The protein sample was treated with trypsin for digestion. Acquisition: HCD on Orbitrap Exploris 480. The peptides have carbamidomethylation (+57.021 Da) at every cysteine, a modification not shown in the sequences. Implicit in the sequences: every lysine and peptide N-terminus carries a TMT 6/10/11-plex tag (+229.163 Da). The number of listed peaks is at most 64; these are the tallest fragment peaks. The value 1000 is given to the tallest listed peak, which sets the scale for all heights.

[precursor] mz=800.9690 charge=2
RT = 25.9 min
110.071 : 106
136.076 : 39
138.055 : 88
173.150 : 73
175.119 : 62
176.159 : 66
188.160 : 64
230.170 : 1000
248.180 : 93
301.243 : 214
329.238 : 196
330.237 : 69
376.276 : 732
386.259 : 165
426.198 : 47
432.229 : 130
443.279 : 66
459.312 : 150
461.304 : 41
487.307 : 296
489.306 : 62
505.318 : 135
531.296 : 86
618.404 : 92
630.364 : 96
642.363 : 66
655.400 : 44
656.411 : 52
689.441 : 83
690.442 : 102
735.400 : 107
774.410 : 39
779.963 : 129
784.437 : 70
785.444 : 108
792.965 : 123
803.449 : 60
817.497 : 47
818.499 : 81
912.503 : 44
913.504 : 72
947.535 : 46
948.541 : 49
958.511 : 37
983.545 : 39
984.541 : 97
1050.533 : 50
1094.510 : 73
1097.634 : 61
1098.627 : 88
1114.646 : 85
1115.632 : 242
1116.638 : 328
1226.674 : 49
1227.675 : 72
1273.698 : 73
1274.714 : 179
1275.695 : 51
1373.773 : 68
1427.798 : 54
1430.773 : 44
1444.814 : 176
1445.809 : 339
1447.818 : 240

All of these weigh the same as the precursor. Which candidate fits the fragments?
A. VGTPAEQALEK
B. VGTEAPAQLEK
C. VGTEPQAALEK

Candidate A.

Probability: 0.99
Peak annotations: 376.276 -> y1; 505.318 -> y2; 618.404 -> y3; 689.441 -> y4; 817.497 -> y5; 1114.646 -> y8; 329.238 -> b1; 386.259 -> b2; 487.307 -> b3; 655.400 -> b5; 784.437 -> b6; 912.503 -> b7; 983.545 -> b8; 301.243 -> a1; 459.312 -> a3; 426.198 -> internal PAEQ; 230.170 -> tag ion